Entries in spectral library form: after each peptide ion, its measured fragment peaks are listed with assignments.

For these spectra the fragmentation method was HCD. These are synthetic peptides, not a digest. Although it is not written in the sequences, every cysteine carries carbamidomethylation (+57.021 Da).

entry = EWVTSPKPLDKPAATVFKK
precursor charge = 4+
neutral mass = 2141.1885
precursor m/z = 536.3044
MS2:
mass_to_charge: 110.071 ab: 28
mass_to_charge: 115.086 ab: 7
mass_to_charge: 120.081 ab: 47 assignment: F immonium
mass_to_charge: 127.087 ab: 12
mass_to_charge: 129.102 ab: 100 assignment: y1-H2O
mass_to_charge: 130.065 ab: 13
mass_to_charge: 130.086 ab: 21 assignment: y1-NH3
mass_to_charge: 132.081 ab: 9
mass_to_charge: 136.076 ab: 16
mass_to_charge: 141.102 ab: 8
mass_to_charge: 147.113 ab: 27 assignment: y1
mass_to_charge: 155.081 ab: 15
mass_to_charge: 156.077 ab: 6
mass_to_charge: 157.061 ab: 12
mass_to_charge: 159.092 ab: 10 assignment: W immonium
mass_to_charge: 161.092 ab: 11
mass_to_charge: 169.097 ab: 11
mass_to_charge: 173.128 ab: 13
mass_to_charge: 175.119 ab: 19
mass_to_charge: 183.113 ab: 8
mass_to_charge: 183.150 ab: 9
mass_to_charge: 187.087 ab: 8
mass_to_charge: 189.087 ab: 8
mass_to_charge: 191.118 ab: 7
mass_to_charge: 201.124 ab: 14
mass_to_charge: 207.113 ab: 8
mass_to_charge: 211.143 ab: 7
mass_to_charge: 215.140 ab: 6
mass_to_charge: 226.119 ab: 16 assignment: int(AAT-H2O)
mass_to_charge: 226.155 ab: 36
mass_to_charge: 240.134 ab: 9 assignment: int(PAA)
mass_to_charge: 244.129 ab: 9 assignment: int(AAT)
mass_to_charge: 270.123 ab: 34
mass_to_charge: 275.206 ab: 6 assignment: y2
mass_to_charge: 276.172 ab: 13
mass_to_charge: 280.108 ab: 9
mass_to_charge: 288.135 ab: 9 assignment: a2
mass_to_charge: 298.118 ab: 16 assignment: b2-H2O
mass_to_charge: 313.187 ab: 7 assignment: int(SPK)
mass_to_charge: 326.173 ab: 12 assignment: int(PLD)
mass_to_charge: 340.209 ab: 6
mass_to_charge: 422.274 ab: 8 assignment: y3
mass_to_charge: 431.264 ab: 20 assignment: y8²⁺
mass_to_charge: 454.265 ab: 15 assignment: int(KPLD)
mass_to_charge: 495.312 ab: 7 assignment: y9²⁺
mass_to_charge: 532.058 ab: 9 assignment: precursor-NH3⁴⁺
mass_to_charge: 551.251 ab: 6
mass_to_charge: 551.324 ab: 8
mass_to_charge: 622.381 ab: 5 assignment: y5
mass_to_charge: 634.302 ab: 8
mass_to_charge: 657.894 ab: 40 assignment: y12²⁺
mass_to_charge: 679.415 ab: 10 assignment: int(PKPLDK)
mass_to_charge: 693.426 ab: 11 assignment: y6
mass_to_charge: 698.289 ab: 7
mass_to_charge: 715.420 ab: 6
mass_to_charge: 764.464 ab: 12 assignment: y7
mass_to_charge: 781.364 ab: 11
mass_to_charge: 813.982 ab: 6 assignment: y15²⁺
mass_to_charge: 845.360 ab: 11
mass_to_charge: 852.408 ab: 13
mass_to_charge: 861.521 ab: 29 assignment: y8
mass_to_charge: 902.464 ab: 6
mass_to_charge: 916.398 ab: 6
mass_to_charge: 1314.786 ab: 7 assignment: y12
Confidence: firm, 99%

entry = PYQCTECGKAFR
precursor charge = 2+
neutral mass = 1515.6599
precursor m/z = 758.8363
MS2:
mass_to_charge: 101.070 ab: 4 assignment: Q immonium
mass_to_charge: 110.489 ab: 3
mass_to_charge: 112.598 ab: 3
mass_to_charge: 129.102 ab: 9
mass_to_charge: 136.075 ab: 20 assignment: Y immonium
mass_to_charge: 142.158 ab: 4
mass_to_charge: 152.132 ab: 3
mass_to_charge: 175.118 ab: 12 assignment: y1
mass_to_charge: 181.097 ab: 7
mass_to_charge: 205.210 ab: 6
mass_to_charge: 205.888 ab: 5
mass_to_charge: 233.128 ab: 78 assignment: a2
mass_to_charge: 245.703 ab: 6
mass_to_charge: 261.123 ab: 46 assignment: b2
mass_to_charge: 292.129 ab: 12 assignment: int(YQ)
mass_to_charge: 314.326 ab: 4
mass_to_charge: 322.186 ab: 11 assignment: y2
mass_to_charge: 351.320 ab: 7
mass_to_charge: 389.179 ab: 34 assignment: b3
mass_to_charge: 393.222 ab: 25 assignment: y3
mass_to_charge: 549.216 ab: 10 assignment: b4
mass_to_charge: 564.749 ab: 7 assignment: y9²⁺
mass_to_charge: 578.341 ab: 21 assignment: y5
mass_to_charge: 598.099 ab: 8
mass_to_charge: 619.774 ab: 31 assignment: y10-H2O²⁺
mass_to_charge: 620.268 ab: 47 assignment: y10-NH3²⁺
mass_to_charge: 628.780 ab: 23 assignment: y10²⁺
mass_to_charge: 692.798 ab: 13
mass_to_charge: 704.332 ab: 9
mass_to_charge: 710.308 ab: 33 assignment: y11²⁺
mass_to_charge: 719.599 ab: 7
mass_to_charge: 720.940 ab: 7
mass_to_charge: 721.345 ab: 7 assignment: y6-NH3
mass_to_charge: 730.377 ab: 10
mass_to_charge: 731.370 ab: 10
mass_to_charge: 738.372 ab: 33 assignment: y6
mass_to_charge: 749.829 ab: 10 assignment: precursor-H2O²⁺
mass_to_charge: 750.333 ab: 18 assignment: precursor-NH3²⁺
mass_to_charge: 794.373 ab: 7
mass_to_charge: 822.723 ab: 8
mass_to_charge: 843.470 ab: 7
mass_to_charge: 856.746 ab: 7
mass_to_charge: 867.410 ab: 20 assignment: y7
mass_to_charge: 936.461 ab: 7
mass_to_charge: 968.461 ab: 54 assignment: y8
mass_to_charge: 1026.865 ab: 7
mass_to_charge: 1111.472 ab: 12 assignment: y9-NH3
mass_to_charge: 1128.493 ab: 100 assignment: y9
mass_to_charge: 1177.479 ab: 8 assignment: b10-H2O
mass_to_charge: 1214.239 ab: 8
mass_to_charge: 1239.530 ab: 27 assignment: y10-NH3
mass_to_charge: 1256.556 ab: 65 assignment: y10
mass_to_charge: 1419.609 ab: 16 assignment: y11
mass_to_charge: 1430.578 ab: 9
mass_to_charge: 1501.219 ab: 8
mass_to_charge: 1526.827 ab: 7
Confidence: firm, 99%

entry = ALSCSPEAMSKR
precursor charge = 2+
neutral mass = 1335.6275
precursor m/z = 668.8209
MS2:
mass_to_charge: 129.102 ab: 14
mass_to_charge: 147.112 ab: 8
mass_to_charge: 157.133 ab: 19 assignment: a2
mass_to_charge: 175.118 ab: 7 assignment: y1
mass_to_charge: 185.128 ab: 15 assignment: b2
mass_to_charge: 221.127 ab: 23
mass_to_charge: 222.128 ab: 4
mass_to_charge: 244.091 ab: 5
mass_to_charge: 248.070 ab: 5 assignment: int(SC)
mass_to_charge: 249.122 ab: 8
mass_to_charge: 272.159 ab: 10 assignment: b3
mass_to_charge: 390.245 ab: 6 assignment: y3
mass_to_charge: 396.441 ab: 3
mass_to_charge: 409.713 ab: 5 assignment: y7²⁺
mass_to_charge: 414.177 ab: 5 assignment: b4-H2O
mass_to_charge: 428.213 ab: 7
mass_to_charge: 453.231 ab: 7 assignment: y8²⁺
mass_to_charge: 489.226 ab: 3
mass_to_charge: 491.232 ab: 4
mass_to_charge: 498.737 ab: 4
mass_to_charge: 501.213 ab: 4 assignment: b5-H2O
mass_to_charge: 512.250 ab: 15
mass_to_charge: 519.224 ab: 7 assignment: b5
mass_to_charge: 521.291 ab: 4 assignment: y4
mass_to_charge: 533.245 ab: 13 assignment: y9²⁺
mass_to_charge: 535.243 ab: 6
mass_to_charge: 544.152 ab: 4
mass_to_charge: 544.249 ab: 100
mass_to_charge: 554.777 ab: 5
mass_to_charge: 567.756 ab: 4 assignment: y10-H2O²⁺
mass_to_charge: 576.759 ab: 72 assignment: y10²⁺
mass_to_charge: 592.322 ab: 6 assignment: y5
mass_to_charge: 604.309 ab: 4
mass_to_charge: 614.312 ab: 5
mass_to_charge: 617.784 ab: 6
mass_to_charge: 629.279 ab: 4
mass_to_charge: 633.300 ab: 11 assignment: y11²⁺
mass_to_charge: 636.305 ab: 14
mass_to_charge: 636.821 ab: 13
mass_to_charge: 650.338 ab: 4
mass_to_charge: 650.832 ab: 4
mass_to_charge: 651.308 ab: 7
mass_to_charge: 659.305 ab: 9
mass_to_charge: 659.818 ab: 37 assignment: precursor-H2O²⁺
mass_to_charge: 660.830 ab: 4
mass_to_charge: 721.371 ab: 3 assignment: y6
mass_to_charge: 757.352 ab: 4
mass_to_charge: 818.417 ab: 53 assignment: y7
mass_to_charge: 858.406 ab: 8
mass_to_charge: 902.879 ab: 4
mass_to_charge: 905.452 ab: 30 assignment: y8
mass_to_charge: 956.529 ab: 4
mass_to_charge: 995.455 ab: 7
mass_to_charge: 1012.513 ab: 3
mass_to_charge: 1023.491 ab: 5
mass_to_charge: 1026.525 ab: 4
mass_to_charge: 1065.473 ab: 14 assignment: y9
mass_to_charge: 1066.499 ab: 5
mass_to_charge: 1087.500 ab: 17
mass_to_charge: 1088.488 ab: 11
mass_to_charge: 1108.539 ab: 5
mass_to_charge: 1152.508 ab: 29 assignment: y10
mass_to_charge: 1189.552 ab: 5
mass_to_charge: 1190.592 ab: 4
Confidence: firm, 99%